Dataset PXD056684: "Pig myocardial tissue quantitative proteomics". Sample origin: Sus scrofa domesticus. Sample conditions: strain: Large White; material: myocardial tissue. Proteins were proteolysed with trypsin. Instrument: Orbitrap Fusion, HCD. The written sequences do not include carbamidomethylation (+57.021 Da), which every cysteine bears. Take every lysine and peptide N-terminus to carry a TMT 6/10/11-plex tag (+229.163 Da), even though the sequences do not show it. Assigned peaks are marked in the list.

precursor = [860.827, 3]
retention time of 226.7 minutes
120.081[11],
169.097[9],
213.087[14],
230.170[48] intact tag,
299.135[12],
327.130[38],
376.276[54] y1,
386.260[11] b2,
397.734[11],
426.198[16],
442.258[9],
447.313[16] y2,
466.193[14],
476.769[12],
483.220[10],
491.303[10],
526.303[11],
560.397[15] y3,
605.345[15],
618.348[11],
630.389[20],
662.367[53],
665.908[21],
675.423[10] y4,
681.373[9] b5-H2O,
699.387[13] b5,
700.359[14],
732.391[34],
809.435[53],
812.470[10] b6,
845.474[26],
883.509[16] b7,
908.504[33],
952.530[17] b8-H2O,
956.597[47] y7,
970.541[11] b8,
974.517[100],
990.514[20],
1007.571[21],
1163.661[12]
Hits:
1. GVPESLASVEGAGAGLPALDLAK (probable)
Elemental formula: C109[13C]8H196N26[15N]2O36; Bonds covered: 10 of 22; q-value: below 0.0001
Another precursor seems to contribute: GM(ox)SLNLEPDNVGVVVFGNDK/3 at m/z 860.12, with 491.303 y2, 605.345 y3, 662.367 y4, 809.435 y5, 908.504 y6, 990.514 b7, 1007.571 y7, 1163.661 y9